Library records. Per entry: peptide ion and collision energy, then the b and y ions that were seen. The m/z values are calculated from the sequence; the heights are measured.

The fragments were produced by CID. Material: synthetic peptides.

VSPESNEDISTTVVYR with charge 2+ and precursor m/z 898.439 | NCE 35
[284.160,1] b3;
[338.182,28] y2;
[413.203,4] b4;
[437.251,53] y3;
[500.235,2] b5;
[527.282,1] y9++;
[536.319,25] y4;
[614.278,4] b6;
[637.367,30] y5;
[692.341,1] y12++;
[738.414,33] y6;
[743.321,11] b7;
[756.862,1] y13++;
[805.389,999] y14++;
[825.446,157] y7;
[848.905,44] y15++;
[858.348,15] b8;
[938.531,41] y8;
[971.432,41] b9;
[1053.557,65] y9;
[1058.464,8] b10;
[1159.511,4] b11;
[1182.600,28] y10;
[1260.559,6] b12;
[1296.643,24] y11;
[1359.627,14] b13;
[1383.675,39] y12;
[1458.696,15] b14;
[1512.718,4] y13;
[1609.770,7] y14;
[1621.759,6] b15;
[1696.802,1] y15

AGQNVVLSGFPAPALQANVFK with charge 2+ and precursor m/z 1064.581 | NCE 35
[371.167,5] b4;
[393.250,6] y3;
[470.236,28] b5;
[507.293,31] y4;
[569.304,36] b6;
[578.330,33] y5;
[651.864,1] y12++;
[680.375,1] y13++;
[682.388,58] b7;
[706.388,42] y6;
[769.420,55] b8;
[780.433,2] y15++;
[819.472,40] y7;
[826.442,56] b9;
[890.509,5] y8;
[936.523,3] y18++;
[973.510,357] b10;
[987.562,218] y9;
[1000.552,14] y19++;
[1029.062,6] y20++;
[1058.599,1] y10;
[1070.563,1] b11;
[1141.600,84] b12;
[1155.652,999] y11;
[1238.653,2] b13;
[1302.720,131] y12;
[1309.690,25] b14;
[1359.742,263] y13;
[1422.774,22] b15;
[1446.774,235] y14;
[1550.833,23] b16;
[1559.858,151] y15;
[1621.870,13] b17;
[1658.927,71] y16;
[1735.913,6] b18;
[1757.995,6] y17;
[1834.981,22] b19;
[1872.038,1] y18;
[1982.049,4] b20

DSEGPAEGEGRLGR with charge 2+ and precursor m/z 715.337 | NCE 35
[203.066,1] b2;
[232.140,4] y2;
[332.109,1] b3;
[345.224,14] y3;
[372.709,36] y7++;
[389.130,2] b4;
[437.230,5] y8++;
[472.749,3] y9++;
[486.183,1] b5;
[501.326,14] y4;
[543.228,2] b11++;
[549.786,401] y11++;
[557.220,4] b6;
[558.347,63] y5;
[599.770,1] b12++;
[614.307,27] y12++;
[628.281,4] b13++;
[657.823,999] y13++;
[686.263,17] b7;
[687.390,11] y6;
[743.284,4] b8;
[744.411,62] y7;
[872.327,12] b9;
[873.454,9] y8;
[929.348,4] b10;
[944.491,3] y9;
[1041.544,4] y10;
[1085.449,9] b11;
[1098.565,2] y11;
[1198.533,5] b12;
[1227.608,4] y12;
[1255.555,10] b13

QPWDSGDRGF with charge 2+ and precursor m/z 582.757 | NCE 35
[166.086,32] y1;
[223.108,164] y2;
[226.119,11] b2;
[276.132,4] y5++;
[319.648,4] y6++;
[377.162,15] y7++;
[379.209,205] y3;
[412.198,26] b3;
[470.201,880] y8++;
[494.236,176] y4;
[500.218,51] b9++;
[518.728,61] y9++;
[527.225,27] b4;
[551.257,999] y5;
[614.257,4] b5;
[638.289,881] y6;
[671.278,10] b6;
[753.316,676] y7;
[786.305,17] b7;
[939.396,147] y8;
[942.406,2] b8;
[999.428,43] b9;
[1036.448,5] y9

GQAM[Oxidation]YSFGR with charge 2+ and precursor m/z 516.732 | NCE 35
[175.119,26] y1;
[186.087,229] b2;
[232.140,116] y2;
[257.124,126] b3;
[315.156,4] y5++;
[379.209,165] y3;
[388.673,21] y6++;
[404.160,162] b4;
[424.192,438] y7++;
[466.241,336] y4;
[488.221,117] y8++;
[567.223,155] b5;
[629.304,387] y5;
[654.255,95] b6;
[776.340,342] y6;
[801.324,82] b7;
[847.377,999] y7;
[858.345,28] b8;
[975.435,1] y8

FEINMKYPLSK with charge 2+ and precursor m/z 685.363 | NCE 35
[234.145,87] y2;
[277.118,250] b2;
[304.176,1] y5++;
[347.229,22] y3;
[368.224,4] y6++;
[382.194,1] b6++;
[390.202,43] b3;
[433.744,16] y7++;
[444.282,401] y4;
[463.726,2] b7++;
[490.765,143] y8++;
[504.245,47] b4;
[512.252,5] b8++;
[547.307,999] y9++;
[607.345,405] y5;
[611.829,82] y10++;
[612.310,65] b10++;
[635.286,121] b5;
[735.440,323] y6;
[763.381,52] b6;
[866.480,240] y7;
[926.444,243] b7;
[980.523,410] y8;
[1023.497,18] b8;
[1093.607,197] y9;
[1136.581,119] b9;
[1222.650,12] y10;
[1223.613,66] b10

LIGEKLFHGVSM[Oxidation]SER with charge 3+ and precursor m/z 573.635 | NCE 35
[175.119,6] y1;
[227.175,44] b2;
[271.171,1] b5++;
[284.197,4] b3;
[304.162,4] y2;
[313.134,3] y5++;
[391.179,10] y7++;
[391.194,10] y3;
[401.247,1] b7++;
[413.239,11] b4;
[459.709,27] y8++;
[469.777,51] b8++;
[498.287,147] b9++;
[538.229,14] y4;
[541.334,11] b5;
[547.821,28] b10++;
[589.785,16] y10++;
[591.338,6] b11++;
[625.261,79] y5;
[653.832,57] y11++;
[664.855,3] b12++;
[708.371,4] b13++;
[718.354,28] y12++;
[724.329,27] y6;
[746.864,999] y13++;
[772.893,9] b14++;
[781.351,117] y7;
[801.487,15] b7;
[803.406,58] y14++;
[918.410,16] y8;
[938.546,10] b8;
[995.567,1] b9;
[1065.478,11] y9;
[1094.636,2] b10;
[1178.562,4] y10;
[1181.668,1] b11;
[1306.657,1] y11;
[1328.703,1] b12

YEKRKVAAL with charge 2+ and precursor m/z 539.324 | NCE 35
[203.139,33] y2;
[274.176,12] y3;
[289.158,1] b4++;
[293.113,50] b2;
[353.206,6] b5++;
[373.245,8] y4;
[393.271,821] y7++;
[402.740,55] b6++;
[421.208,6] b3;
[438.259,372] b7++;
[457.793,52] y8++;
[473.777,999] b8++;
[501.340,32] y5;
[577.309,20] b4;
[657.441,64] y6;
[705.404,50] b5;
[785.536,96] y7;
[804.473,115] b6;
[875.510,60] b7;
[914.578,9] y8;
[946.547,8] b8

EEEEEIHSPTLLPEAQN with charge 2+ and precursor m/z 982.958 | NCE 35
[332.156,10] y3;
[388.135,3] b3;
[461.199,3] y4;
[492.201,1] b8++;
[517.178,3] b4;
[558.252,532] y5;
[591.251,1] b10++;
[603.809,1] y11++;
[646.220,7] b5;
[647.794,1] b11++;
[660.351,1] y12++;
[671.336,186] y6;
[704.336,3] b12++;
[724.873,3] y13++;
[752.862,3] b13++;
[759.304,11] b6;
[784.420,21] y7;
[789.394,3] y14++;
[817.383,6] b14++;
[852.902,22] b15++;
[853.915,11] y15++;
[885.468,3] y8;
[896.363,25] b7;
[916.931,124] b16++;
[918.437,6] y16++;
[1069.552,22] y10;
[1080.448,3] b9;
[1181.496,35] b10;
[1206.611,40] y11;
[1294.580,228] b11;
[1319.695,22] y12;
[1407.664,999] b12;
[1448.738,14] y13;
[1504.717,6] b13;
[1577.781,4] y14;
[1633.759,40] b14;
[1704.796,43] b15;
[1832.855,1] b16

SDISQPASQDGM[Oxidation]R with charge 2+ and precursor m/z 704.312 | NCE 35
[203.066,1] b2;
[316.150,62] b3;
[322.154,3] y2;
[355.150,3] y6++;
[379.176,23] y3;
[390.669,1] y7++;
[403.182,57] b4;
[439.195,33] y8++;
[494.203,133] y4;
[503.225,46] y9++;
[531.241,203] b5;
[546.741,40] y10++;
[603.283,50] y11++;
[622.261,50] y5;
[628.294,7] b6;
[660.796,4] y12++;
[699.331,1] b7;
[709.293,6] y6;
[780.331,22] y7;
[786.363,21] b8;
[877.383,999] y8;
[914.421,57] b9;
[1005.442,49] y9;
[1029.448,14] b10;
[1086.470,3] b11;
[1092.474,48] y10;
[1205.558,2] y11;
[1233.505,15] b12